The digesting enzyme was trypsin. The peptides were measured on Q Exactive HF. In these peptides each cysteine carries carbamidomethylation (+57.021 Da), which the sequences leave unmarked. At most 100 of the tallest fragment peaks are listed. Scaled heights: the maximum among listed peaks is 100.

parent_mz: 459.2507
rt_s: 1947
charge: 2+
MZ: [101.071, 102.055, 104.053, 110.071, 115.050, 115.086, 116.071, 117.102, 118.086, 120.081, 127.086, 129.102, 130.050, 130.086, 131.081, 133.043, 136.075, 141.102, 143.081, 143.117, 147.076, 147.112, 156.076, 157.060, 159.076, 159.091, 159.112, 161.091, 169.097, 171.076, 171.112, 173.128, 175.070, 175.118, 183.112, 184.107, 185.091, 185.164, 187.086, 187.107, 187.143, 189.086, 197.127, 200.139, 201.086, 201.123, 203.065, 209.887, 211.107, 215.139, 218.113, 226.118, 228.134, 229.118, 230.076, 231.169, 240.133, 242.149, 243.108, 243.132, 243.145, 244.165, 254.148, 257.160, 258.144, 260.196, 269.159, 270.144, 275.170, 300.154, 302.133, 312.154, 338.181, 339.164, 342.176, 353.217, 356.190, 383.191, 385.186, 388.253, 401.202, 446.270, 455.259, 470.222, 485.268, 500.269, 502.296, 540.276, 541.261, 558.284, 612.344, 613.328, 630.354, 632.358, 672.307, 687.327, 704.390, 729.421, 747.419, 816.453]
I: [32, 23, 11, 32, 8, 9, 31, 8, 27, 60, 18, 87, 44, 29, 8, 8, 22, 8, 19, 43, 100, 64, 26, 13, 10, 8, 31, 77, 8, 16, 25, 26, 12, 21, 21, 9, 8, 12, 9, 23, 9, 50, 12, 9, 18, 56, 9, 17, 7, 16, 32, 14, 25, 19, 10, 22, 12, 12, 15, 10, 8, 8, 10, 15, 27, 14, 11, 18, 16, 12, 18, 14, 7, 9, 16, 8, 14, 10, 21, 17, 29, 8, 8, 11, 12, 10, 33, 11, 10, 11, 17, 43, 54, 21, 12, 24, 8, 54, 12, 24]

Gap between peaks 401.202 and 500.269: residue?
For a gap of 99.067, the match is valine (V), with residue mass 99.068.

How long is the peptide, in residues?
It has 9 residues.

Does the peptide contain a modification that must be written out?
None.

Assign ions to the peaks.
147.08: y1 +Q
218.11: y2 +A
201.12: b2 +VT
401.20: b4 +EA
500.27: b5 +V
130.05: y1-17
201.09: y2-17
183.11: b2-18
312.15: b3-18
383.19: b4-18
173.13: a2
101.07: imm. Q
102.06: imm. E

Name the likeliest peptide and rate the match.
#1 VTEAVLSAQ (0.98)

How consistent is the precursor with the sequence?
The m/z should be 459.2506 in theory, so the error is +0.3 ppm.

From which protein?
Fructose-bisphosphate aldolase (LOC116288771, A0A6P8H7K2, Actinia tenebrosa), residues 202 to 210.

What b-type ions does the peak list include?
b2, b4 and b5.